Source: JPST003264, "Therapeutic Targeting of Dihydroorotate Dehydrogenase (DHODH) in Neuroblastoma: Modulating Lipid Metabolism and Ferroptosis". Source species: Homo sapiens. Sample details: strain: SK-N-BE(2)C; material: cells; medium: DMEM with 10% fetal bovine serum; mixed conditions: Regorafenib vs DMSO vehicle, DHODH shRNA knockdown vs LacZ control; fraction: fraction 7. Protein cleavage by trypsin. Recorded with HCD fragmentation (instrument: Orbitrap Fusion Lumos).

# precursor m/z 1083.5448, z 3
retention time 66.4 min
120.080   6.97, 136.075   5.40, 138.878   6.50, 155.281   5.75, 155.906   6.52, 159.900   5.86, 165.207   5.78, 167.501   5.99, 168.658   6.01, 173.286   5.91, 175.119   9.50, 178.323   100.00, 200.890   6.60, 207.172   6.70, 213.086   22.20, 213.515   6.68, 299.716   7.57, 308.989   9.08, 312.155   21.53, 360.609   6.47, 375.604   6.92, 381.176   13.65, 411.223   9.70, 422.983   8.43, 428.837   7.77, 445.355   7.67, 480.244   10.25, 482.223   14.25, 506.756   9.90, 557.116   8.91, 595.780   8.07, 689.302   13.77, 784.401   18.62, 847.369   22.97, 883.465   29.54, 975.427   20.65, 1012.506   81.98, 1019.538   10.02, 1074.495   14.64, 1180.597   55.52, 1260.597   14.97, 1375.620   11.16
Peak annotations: 175.119: y1 +R, 689.302: y6, 847.369: y8 +GT, 975.427: y9 +Q, 1074.495: y10 +V, 1260.597: y12 +SV, 1375.620: y13 +D, 784.401: b4, 883.465: b5 +V, 1012.506: b6 +E, 1180.597: b8 +PA, 213.086: internal PD, 312.155: internal PDV, 381.176: internal PAPD, 411.223: internal PDVV, 480.244: internal PAPDV, 120.080: Imm-F
Leading candidate: (+304.21)-TAC(+57.02)FVEPAPDVVAVLDSVVQGTGPAC(+57.02)ER, probability 90%
Chemical formula: C134[13C]7H227N35[15N]2O46S2 | Explained intensity: 58% | Cleavages seen: 11 of 27 | Protein's organism: Homo sapiens | Neutral mass: 3247.613 Da | Order taken from the database: T1-F4, P7-A8, P9-L15, S17-V18, G21-T22, G23-E27